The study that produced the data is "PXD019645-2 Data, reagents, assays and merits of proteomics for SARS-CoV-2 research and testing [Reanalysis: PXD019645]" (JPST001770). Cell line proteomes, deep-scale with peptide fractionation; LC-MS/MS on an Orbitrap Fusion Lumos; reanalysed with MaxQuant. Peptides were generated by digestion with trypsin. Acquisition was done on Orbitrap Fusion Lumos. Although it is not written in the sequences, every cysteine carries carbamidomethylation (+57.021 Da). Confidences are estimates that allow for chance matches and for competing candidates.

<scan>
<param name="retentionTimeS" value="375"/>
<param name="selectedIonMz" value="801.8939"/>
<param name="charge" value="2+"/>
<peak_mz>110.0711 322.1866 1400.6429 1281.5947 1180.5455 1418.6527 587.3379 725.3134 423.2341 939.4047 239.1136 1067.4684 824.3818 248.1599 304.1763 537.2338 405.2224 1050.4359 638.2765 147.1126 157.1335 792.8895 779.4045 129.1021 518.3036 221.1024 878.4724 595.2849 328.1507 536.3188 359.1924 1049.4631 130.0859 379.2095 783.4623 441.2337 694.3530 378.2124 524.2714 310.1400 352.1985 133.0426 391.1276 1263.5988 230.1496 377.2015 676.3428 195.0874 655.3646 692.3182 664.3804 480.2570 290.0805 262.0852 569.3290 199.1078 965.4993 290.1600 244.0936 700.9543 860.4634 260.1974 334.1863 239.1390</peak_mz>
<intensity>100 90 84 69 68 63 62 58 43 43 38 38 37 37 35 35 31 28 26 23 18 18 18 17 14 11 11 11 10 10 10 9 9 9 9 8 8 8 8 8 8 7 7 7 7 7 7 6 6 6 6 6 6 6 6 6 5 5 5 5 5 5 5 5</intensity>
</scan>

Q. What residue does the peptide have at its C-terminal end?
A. The residue is lysine (K).

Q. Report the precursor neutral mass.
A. The neutral mass is 1601.773 Da, from (m/z − 1.00728) × 2.

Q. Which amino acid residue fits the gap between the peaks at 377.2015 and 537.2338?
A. Gap: 160.0323 | Match: cysteine (C) with carbamidomethylation | Residue mass: 160.0306

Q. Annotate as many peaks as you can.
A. 147.1126 = y1 +K | 248.1599 = y2 +T | 377.2015 = y3 +E | 537.2338 = y4 +C | 638.2765 = y5 +T | 725.3134 = y6 +S | 824.3818 = y7 +V | 939.4047 = y8 +D | 1067.4684 = y9 +Q | 1180.5455 = y10 +L | 1281.5947 = y11 +T | 1418.6527 = y12 +H | 322.1866 = b3 +AIH | 423.2341 = b4 +T | 536.3188 = b5 +L | 664.3804 = b6 +Q | 779.4045 = b7 +D | 878.4724 = b8 +V | 965.4993 = b9 +S | 129.1021 = y1-H2O | 130.0859 = y1-NH3 | 230.1496 = y2-H2O | 359.1924 = y3-H2O | 1049.4631 = y9-H2O | 1050.4359 = y9-NH3 | 1263.5988 = y11-H2O | 1400.6429 = y12-H2O | 304.1763 = b3-H2O | 405.2224 = b4-H2O | 518.3036 = b5-H2O | 860.4634 = b8-H2O | 157.1335 = a2 | 792.8895 = p-H2O++ | 221.1024 = internal HT-H2O | 239.1136 = internal HT | 244.0936 = internal QD | 262.0852 = internal TC | 290.0805 = internal CE | 334.1863 = internal IHT-H2O | 352.1985 = internal IHT | 391.1276 = internal TCE | 480.2570 = internal HTLQ | 110.0711 = H immonium | 133.0426 = C(cam) immonium

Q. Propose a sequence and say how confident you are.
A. AIHTLQDVSTCETK [99%]

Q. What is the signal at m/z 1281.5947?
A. The peak at m/z 1281.5947 is y11: the last 11 residues (TLQDVSTCETK), charge 1+.

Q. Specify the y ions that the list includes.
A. y1, y2, y3, y4, y5, y6, y7, y8, y9, y10, y11 and y12.

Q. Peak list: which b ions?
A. b3, b4, b5, b6, b7, b8 and b9.